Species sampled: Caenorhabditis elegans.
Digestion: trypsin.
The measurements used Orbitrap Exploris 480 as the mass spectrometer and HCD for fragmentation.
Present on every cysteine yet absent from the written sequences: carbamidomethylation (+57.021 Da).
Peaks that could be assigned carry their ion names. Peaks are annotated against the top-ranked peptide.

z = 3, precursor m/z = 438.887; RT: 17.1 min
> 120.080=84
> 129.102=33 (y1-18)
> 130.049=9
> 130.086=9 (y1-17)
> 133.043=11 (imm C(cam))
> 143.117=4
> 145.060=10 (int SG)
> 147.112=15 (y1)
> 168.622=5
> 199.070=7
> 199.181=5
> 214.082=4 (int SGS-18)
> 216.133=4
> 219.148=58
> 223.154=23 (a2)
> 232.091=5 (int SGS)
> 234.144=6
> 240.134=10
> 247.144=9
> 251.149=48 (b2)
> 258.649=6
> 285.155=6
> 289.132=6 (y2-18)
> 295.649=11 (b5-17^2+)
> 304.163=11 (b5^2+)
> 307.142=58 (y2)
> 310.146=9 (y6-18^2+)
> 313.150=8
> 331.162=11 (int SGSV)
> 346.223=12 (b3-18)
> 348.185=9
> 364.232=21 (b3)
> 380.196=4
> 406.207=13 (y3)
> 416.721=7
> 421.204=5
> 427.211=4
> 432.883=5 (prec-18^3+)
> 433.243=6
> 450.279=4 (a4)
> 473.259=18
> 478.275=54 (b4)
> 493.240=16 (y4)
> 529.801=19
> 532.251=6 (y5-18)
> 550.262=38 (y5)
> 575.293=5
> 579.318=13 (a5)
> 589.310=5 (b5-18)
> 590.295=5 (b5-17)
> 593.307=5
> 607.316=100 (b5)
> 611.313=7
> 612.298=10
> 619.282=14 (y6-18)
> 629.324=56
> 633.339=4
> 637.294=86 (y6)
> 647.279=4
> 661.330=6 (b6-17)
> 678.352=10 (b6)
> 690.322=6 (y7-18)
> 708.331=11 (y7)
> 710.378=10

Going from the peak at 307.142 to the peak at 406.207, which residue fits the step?
Gap: 99.065 | Match: valine (V) | Residue mass: 99.068

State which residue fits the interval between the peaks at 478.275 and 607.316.
Difference 129.041, in line with glutamate (E) (residue mass 129.043).

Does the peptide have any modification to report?
Nope.

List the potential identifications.
HLLNEASGSVCK
Confidence: 0.99

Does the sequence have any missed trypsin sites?
Zero missed sites.